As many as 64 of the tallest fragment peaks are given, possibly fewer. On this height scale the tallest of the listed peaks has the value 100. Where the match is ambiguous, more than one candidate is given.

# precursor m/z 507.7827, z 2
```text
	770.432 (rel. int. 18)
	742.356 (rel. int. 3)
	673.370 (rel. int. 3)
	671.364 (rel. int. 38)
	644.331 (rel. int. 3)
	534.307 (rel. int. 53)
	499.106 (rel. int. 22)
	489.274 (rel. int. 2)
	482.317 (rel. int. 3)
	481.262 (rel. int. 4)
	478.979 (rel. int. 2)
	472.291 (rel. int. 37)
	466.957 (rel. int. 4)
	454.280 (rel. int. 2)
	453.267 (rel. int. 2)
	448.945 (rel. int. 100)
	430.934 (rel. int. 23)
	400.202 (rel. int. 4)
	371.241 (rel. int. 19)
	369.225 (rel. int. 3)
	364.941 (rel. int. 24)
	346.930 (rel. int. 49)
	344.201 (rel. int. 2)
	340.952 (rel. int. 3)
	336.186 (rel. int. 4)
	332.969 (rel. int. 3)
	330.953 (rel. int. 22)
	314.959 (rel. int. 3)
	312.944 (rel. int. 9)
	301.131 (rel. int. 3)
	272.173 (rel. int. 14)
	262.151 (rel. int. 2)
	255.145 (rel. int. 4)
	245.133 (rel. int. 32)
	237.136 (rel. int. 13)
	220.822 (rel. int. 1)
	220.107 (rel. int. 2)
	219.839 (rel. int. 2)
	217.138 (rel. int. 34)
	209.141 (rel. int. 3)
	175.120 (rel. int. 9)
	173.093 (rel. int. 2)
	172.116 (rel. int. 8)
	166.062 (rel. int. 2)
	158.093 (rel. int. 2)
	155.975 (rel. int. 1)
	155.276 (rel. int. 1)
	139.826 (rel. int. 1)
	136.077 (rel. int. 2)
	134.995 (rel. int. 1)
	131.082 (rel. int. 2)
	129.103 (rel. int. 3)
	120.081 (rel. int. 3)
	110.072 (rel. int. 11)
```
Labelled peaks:
175.120 y1 +R
272.173 y2 +P
371.241 y3 +V
534.307 y4 +Y
671.364 y5 +H
336.186 y5++
770.432 y6 +V
245.133 b2 +ML
344.201 b3 +V
481.262 b4 +H
644.331 b5 +Y
158.093 y1-NH3
255.145 y2-NH3
217.138 a2
453.267 a4
209.141 int VH-CO
237.136 int VH
301.131 int HY
400.202 int VHY
110.072 imm H
136.077 imm Y
Suggested sequence: MLVHYVPR [0.99]
Modifications: none
Elemental formula: C47H75N13O10S
Calculated mass: 1013.5481 Da
Precursor mass error: +2.7 ppm
Explained intensity: 44%
Cleavages seen: 6 of 7
Source protein: Ral GTPase-activating protein subunit alpha-1 (RALGAPA1, Q6GYQ0)
Residues: 1342-1349
Taxon: Homo sapiens
Neutral mass: 1013.551 Da
Residues the ladder does not order: M1-L2

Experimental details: Species sampled: Homo sapiens. Dissociation method: HCD.